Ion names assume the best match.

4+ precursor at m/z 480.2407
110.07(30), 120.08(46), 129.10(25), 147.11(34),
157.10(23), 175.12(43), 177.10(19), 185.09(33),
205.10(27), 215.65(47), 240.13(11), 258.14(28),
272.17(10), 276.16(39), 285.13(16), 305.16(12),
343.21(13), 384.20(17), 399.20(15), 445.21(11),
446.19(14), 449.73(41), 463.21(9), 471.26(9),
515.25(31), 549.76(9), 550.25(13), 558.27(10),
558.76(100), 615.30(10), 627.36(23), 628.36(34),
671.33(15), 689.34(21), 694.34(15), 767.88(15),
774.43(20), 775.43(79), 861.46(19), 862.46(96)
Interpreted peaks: y1 = 175.12, y3 2+ = 215.65, y6 2+ = 399.20, y7 2+ = 449.73, y8 2+ = 515.25, y9 2+ = 558.76, y10 2+ = 615.30, y12 2+ = 694.34, y13 2+ = 767.88, b3 = 384.20, b6 = 689.34, y9-H2O 2+ = 549.76, y9-NH3 2+ = 550.25, b6-H2O = 671.33, int(FG-CO) = 177.10, int(FG) = 205.10, int(FH) = 285.13, immonium H = 110.07, immonium F = 120.08
Best candidate: VFHFGTISMTHDDVRR (prob. 0.99)
Modifications: none | Calculated monoisotopic mass: 1916.9316 Da | Precursor error: +1.1 ppm | Explained intensity: 49% | Cleavages seen: 9 of 15 | Protein's organism: Akkermansia muciniphila | Precursor neutral mass: 1916.934 Da | Order not shown by the fragments: V1-H3, G5-T6, H11-D13, V14-R15

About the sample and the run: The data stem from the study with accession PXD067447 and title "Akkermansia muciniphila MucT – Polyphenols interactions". Sampled organism(s): Akkermansia muciniphila ATCC BAA-835. Recorded for this sample: strain: MucT (ATCC BAA-835); material: cells; medium: basal medium; treatment: vehicle control; time: 21 h. Digested with trypsin. Acquisition: HCD on Orbitrap Exploris 480.